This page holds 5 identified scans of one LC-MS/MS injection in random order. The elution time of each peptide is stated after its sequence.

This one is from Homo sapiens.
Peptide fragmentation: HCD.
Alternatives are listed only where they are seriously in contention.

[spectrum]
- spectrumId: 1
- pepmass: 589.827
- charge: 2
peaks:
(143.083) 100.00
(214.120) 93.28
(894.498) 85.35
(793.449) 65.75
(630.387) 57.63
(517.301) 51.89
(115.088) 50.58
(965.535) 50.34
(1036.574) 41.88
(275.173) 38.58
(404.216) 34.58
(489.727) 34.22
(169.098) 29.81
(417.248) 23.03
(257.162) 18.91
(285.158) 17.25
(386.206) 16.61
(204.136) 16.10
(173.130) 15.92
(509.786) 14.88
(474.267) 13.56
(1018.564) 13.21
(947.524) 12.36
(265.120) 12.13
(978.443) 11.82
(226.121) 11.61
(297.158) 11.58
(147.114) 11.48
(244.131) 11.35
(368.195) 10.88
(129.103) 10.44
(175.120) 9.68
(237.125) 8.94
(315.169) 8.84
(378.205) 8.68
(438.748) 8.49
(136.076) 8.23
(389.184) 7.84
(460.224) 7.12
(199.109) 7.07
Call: AAAATYILEAGK
Assignment confidence: almost certain, 99%
Annotation: a2 (115.088), y1-H2O (129.103), imm Y (136.076), b2 (143.083), y1 (147.114), y2 (204.136), b3 (214.120), internal AAT-H2O (226.121), internal TY-CO (237.125), internal AAT (244.131), y3-H2O (257.162), internal TY (265.120), y3 (275.173), b4 (285.158), internal AAAT (315.169), b5-H2O (368.195), internal TYI (378.205), b5 (386.206), y4 (404.216), y8-H2O^2 (438.748), y9-H2O^2 (474.267), y10-H2O^2 (509.786), y5 (517.301), y6 (630.387), y7 (793.449), y8 (894.498), y9-H2O (947.524), y9 (965.535), y10-H2O (1018.564), y10 (1036.574)
Recorded at 41.4 min

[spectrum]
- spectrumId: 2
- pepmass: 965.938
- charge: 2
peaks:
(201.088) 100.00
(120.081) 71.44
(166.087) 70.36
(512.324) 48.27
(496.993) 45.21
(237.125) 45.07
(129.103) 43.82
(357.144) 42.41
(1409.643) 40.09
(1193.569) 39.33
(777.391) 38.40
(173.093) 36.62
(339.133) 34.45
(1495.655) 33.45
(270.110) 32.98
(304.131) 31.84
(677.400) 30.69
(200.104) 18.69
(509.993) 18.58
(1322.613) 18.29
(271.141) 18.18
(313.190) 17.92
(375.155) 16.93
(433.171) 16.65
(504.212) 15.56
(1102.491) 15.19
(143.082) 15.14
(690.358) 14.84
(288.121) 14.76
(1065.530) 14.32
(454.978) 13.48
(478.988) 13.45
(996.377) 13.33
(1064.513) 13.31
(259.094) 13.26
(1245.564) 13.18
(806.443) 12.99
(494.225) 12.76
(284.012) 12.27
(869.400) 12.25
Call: AESSFSEEEEEKLQAAF
Assignment confidence: almost certain, 99%
Annotation: imm F (120.081), internal AA (143.082), y1 (166.087), a2 (173.093), internal QA (200.104), b2 (201.088), y2 (237.125), internal EE (259.094), b3-H2O (270.110), internal QAA (271.141), b3 (288.121), internal LQA (313.190), b4-H2O (357.144), b4 (375.155), b5-H2O (504.212), y6 (677.400), y7 (806.443), b9 (996.377), y9 (1064.513), y10 (1193.569), y11 (1322.613), y12 (1409.643), b13 (1495.655)
Recorded at 52.1 min

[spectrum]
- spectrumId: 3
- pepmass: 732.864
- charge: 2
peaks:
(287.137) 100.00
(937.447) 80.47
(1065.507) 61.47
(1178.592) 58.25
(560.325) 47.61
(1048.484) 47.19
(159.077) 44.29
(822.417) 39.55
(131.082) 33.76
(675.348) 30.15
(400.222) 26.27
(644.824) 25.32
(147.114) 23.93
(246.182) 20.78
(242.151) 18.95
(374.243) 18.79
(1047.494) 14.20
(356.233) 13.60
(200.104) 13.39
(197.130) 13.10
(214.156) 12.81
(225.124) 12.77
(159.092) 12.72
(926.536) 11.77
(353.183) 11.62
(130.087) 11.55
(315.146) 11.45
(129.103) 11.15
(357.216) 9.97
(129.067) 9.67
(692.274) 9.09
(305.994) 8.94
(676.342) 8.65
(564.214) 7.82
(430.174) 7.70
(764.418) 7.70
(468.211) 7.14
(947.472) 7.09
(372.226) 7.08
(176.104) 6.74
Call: SAQLQDFDWQVK
Assignment confidence: almost certain, 99%
Annotation: y1-H2O (129.103), y1-NH3 (130.087), a2 (131.082), y1 (147.114), b2 (159.077), imm W (159.092), internal AQ (200.104), internal QL-CO (214.156), internal QL (242.151), y2 (246.182), b3 (287.137), internal WQ (315.146), y3-H2O (356.233), y3-NH3 (357.216), a4 (372.226), y3 (374.243), b4 (400.222), internal DWQ (430.174), y4 (560.325), internal DFDW (564.214), y10-H2O^2 (644.824), y5 (675.348), y6 (822.417), y7 (937.447), y8-H2O (1047.494), y8-NH3 (1048.484), y8 (1065.507), y9 (1178.592)
Recorded at 48.2 min

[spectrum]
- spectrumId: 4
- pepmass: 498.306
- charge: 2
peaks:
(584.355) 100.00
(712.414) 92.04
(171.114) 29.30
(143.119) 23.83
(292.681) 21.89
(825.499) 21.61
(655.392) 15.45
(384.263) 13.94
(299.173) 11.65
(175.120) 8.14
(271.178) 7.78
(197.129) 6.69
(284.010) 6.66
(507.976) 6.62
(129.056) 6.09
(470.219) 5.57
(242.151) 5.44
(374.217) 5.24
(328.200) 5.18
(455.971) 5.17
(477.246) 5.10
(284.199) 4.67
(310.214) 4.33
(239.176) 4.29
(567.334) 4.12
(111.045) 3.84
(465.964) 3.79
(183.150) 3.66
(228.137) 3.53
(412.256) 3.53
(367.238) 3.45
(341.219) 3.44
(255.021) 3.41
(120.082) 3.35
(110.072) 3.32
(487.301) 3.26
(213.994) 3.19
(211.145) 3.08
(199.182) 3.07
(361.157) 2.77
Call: GLLGAPIQAR
Assignment confidence: almost certain, 99%
Annotation: a2 (143.119), b2 (171.114), y1 (175.120), internal PI-CO (183.150), internal PI (211.145), internal IQ (242.151), b3 (284.199), y5^2 (292.681), y6^2 (328.200), b4 (341.219), y3 (374.217), a5 (384.263), b5 (412.256), y4 (487.301), y5-NH3 (567.334), y5 (584.355), y6 (655.392), y7 (712.414), y8 (825.499)
Recorded at 40.8 min

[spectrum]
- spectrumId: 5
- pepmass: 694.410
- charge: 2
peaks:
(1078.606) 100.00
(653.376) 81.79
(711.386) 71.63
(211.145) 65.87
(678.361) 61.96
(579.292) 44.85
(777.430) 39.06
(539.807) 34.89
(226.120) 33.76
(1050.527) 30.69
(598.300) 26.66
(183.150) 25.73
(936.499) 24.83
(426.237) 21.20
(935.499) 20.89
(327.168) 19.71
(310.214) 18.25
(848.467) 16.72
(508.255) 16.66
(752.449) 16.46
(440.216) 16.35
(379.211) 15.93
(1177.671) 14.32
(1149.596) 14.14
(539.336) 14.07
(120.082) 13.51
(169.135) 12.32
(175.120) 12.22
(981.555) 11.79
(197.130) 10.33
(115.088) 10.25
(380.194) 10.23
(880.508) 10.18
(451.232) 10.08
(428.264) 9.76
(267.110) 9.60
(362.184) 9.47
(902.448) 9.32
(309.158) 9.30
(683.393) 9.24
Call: LPVPTQVPQPVGR
Assignment confidence: almost certain, 99%
Annotation: y1 (175.120), a2 (183.150), b2 (211.145), internal PTQ-H2O (309.158), b3 (310.214), internal PTQ (327.168), internal VPTQ (426.237), y4 (428.264), y10^2 (539.807), y6 (653.376), y7 (752.449), y8 (880.508), y9 (981.555), y10 (1078.606), y11 (1177.671)
Recorded at 59.4 min